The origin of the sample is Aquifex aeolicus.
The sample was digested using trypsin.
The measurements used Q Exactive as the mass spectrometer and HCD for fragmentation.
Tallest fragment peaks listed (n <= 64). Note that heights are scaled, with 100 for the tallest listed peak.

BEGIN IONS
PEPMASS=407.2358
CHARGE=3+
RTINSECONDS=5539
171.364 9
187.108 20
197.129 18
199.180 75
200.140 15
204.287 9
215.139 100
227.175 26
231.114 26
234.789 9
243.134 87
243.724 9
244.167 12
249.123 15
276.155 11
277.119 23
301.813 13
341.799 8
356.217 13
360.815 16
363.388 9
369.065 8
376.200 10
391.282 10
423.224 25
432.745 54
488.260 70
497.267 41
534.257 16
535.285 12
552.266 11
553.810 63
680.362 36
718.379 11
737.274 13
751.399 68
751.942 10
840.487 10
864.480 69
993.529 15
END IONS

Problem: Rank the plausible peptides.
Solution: ILELAKEFEK
Match confidence: confident

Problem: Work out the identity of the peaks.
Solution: 276.155 is y2; 423.224 is y3; 552.266 is y4; 680.362 is y5; 751.399 is y6; 376.200 is y6(2+); 864.480 is y7; 432.745 is y7(2+); 993.529 is y8; 497.267 is y8(2+); 553.810 is y9(2+); 227.175 is b2; 356.217 is b3; 534.257 is y4-H2O; 488.260 is y8-H2O(2+); 199.180 is a2; 200.140 is int AK; 215.139 is int LE-CO; 243.134 is int LE; 249.123 is int EF-CO; 277.119 is int EF

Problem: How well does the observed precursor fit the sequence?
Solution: Taking 407.2359 as the calculated m/z, the error equals -0.3 ppm.

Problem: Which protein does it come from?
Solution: Carbamoyl phosphate synthase large chain, C-terminal section (carB2, O67233), residues 416 to 425.

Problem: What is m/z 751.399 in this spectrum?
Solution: It is y6 at m/z 751.399: the last 6 residues (AKEFEK), charge 1+.

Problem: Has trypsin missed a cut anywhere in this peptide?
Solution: 1, on the C-terminal side of K6.